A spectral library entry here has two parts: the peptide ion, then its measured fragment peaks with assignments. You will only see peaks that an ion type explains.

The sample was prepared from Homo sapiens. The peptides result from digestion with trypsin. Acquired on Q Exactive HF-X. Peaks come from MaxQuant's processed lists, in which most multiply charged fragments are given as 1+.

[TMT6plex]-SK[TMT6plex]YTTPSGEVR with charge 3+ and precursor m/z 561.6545
102.055 86 E immonium
112.087 53 R-NH3 immonium
158.092 126 y1-NH3
175.119 638 y1
230.170 308 tag ion
257.161 79 y2-NH3
274.187 999 y2
317.202 57 b1
343.161 53 internal TPSG
371.156 102 internal PSGE
469.789 94 b4²⁺
547.283 51 y5
644.336 329 y6
646.465 60 a2
674.459 101 b2
809.528 161 a3
837.523 88 b3
846.430 84 y8
1009.494 133 y9
1011.624 242 a5
1021.607 87 b5-H2O
1039.619 485 b5
1223.704 174 b7
1366.749 142 y10
Posterior probability: 99%

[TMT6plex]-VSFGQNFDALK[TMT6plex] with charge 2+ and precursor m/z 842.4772
101.071 17 Q immonium
120.081 47 F immonium
230.170 999 tag ion
301.244 186 a1
329.239 214 b1
376.276 332 y1
388.276 19 a2
416.271 134 b2
489.360 98 y2
535.344 41 a3
560.397 262 y3
563.339 58 b3
620.361 44 b4
675.425 59 y4
748.420 78 b5
822.493 24 y5
862.462 54 b6
936.536 15 y6
1107.530 16 b8-NH3
1121.615 51 y8
1124.558 164 b8
Posterior probability: 99%

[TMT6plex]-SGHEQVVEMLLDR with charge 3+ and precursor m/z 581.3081
101.071 169 Q immonium
102.055 178 E immonium
104.053 36 M immonium
110.071 417 H immonium
112.087 34 R-NH3 immonium
158.092 55 y1-NH3
175.119 421 y1
201.123 42 internal VE-CO
217.137 32 internal ML-CO
229.118 90 internal VE
230.170 388 tag ion
245.132 34 internal ML
261.090 51 internal EM
273.119 67 y2-NH3
290.146 31 y2
360.159 64 internal VEM
374.174 31 internal EML
374.223 243 b2
403.230 70 y3
483.287 162 a3
511.283 740 b3
516.313 68 y4
612.330 192 a4
640.325 709 b4
647.354 188 y5
740.389 191 a5
750.372 53 b5-H2O
768.384 999 b5
776.397 269 y6
839.457 112 a6
867.451 150 b6
875.465 311 y7
974.535 35 y8
1095.563 32 b8
1102.591 39 y9
Posterior probability: 99%

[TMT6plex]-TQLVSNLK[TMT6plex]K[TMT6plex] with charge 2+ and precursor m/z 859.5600
230.170 181 tag ion
303.223 14 a1
331.218 37 b1
376.276 52 y1
459.277 71 b2
544.365 27 a3
572.361 66 b3
733.534 30 y2
758.463 18 b5
846.615 12 y3
850.557 24 p-H2O²⁺
872.504 17 b6
985.590 14 b7
1047.693 73 y5
1146.763 45 y6
1259.844 22 y7
1387.908 23 y8
1718.116 999 p
Posterior probability: 99%